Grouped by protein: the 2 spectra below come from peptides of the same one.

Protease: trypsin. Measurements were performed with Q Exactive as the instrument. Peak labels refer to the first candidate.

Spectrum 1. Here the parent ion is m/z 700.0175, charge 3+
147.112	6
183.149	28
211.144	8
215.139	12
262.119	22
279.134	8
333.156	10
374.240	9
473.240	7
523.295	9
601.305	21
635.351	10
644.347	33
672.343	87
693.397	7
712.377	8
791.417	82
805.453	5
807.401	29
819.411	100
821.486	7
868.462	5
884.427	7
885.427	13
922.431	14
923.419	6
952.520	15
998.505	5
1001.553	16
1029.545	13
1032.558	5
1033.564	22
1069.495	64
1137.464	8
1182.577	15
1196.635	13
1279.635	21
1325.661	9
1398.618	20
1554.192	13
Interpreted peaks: y1 at 147.11, int PI-28 at 183.15, int PI at 211.14, int NF at 262.12, y3 at 374.24, int PIFD at 473.24, b6 at 601.31, y5 at 635.35, a7 at 644.35, b7 at 672.34, a8 at 791.42, y7 at 807.40, b8 at 819.41, y8 at 922.43, a10 at 1001.55, b10 at 1029.55, y9 at 1069.50, y10 at 1182.58, y11 at 1279.64
Interpretation: RNASTAAFPIFDGDNFNIK, confident

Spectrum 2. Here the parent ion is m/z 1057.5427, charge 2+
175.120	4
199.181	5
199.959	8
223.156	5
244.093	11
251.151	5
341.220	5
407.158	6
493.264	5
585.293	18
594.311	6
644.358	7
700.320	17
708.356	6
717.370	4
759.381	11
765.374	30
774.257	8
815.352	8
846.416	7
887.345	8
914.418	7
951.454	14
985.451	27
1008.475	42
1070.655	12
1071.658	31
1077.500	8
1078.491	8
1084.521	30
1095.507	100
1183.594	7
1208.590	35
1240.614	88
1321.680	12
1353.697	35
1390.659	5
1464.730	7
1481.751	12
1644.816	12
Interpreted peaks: y1 at 175.12, a2 at 199.18, int HI-28 at 223.16, int NE at 244.09, int HI at 251.15, b3 at 341.22, int NEY at 407.16, y4 at 585.29, y5 at 700.32, y6 at 815.35, y7 at 914.42, y8 at 985.45, y9 at 1084.52, y10 at 1183.59, y11 at 1240.61, y12 at 1353.70, y13-17 at 1464.73, y13 at 1481.75, y14 at 1644.82
Interpretation: LLNEYQIGVVAVDDC[Carbamidomethyl]HIR, confident

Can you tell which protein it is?
Aminotransferase class I/II-fold pyridoxal phosphate-dependent enzyme (FUT82_11420, A0A0B7GXY0, Treponema phagedenis).

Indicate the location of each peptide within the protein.
RNASTAAFPIFDGDNFNIK (158-176), LLNEYQIGVVAVDDCHIR (388-405).

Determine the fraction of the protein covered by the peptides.
That is 37 of 430 residues, so 9%.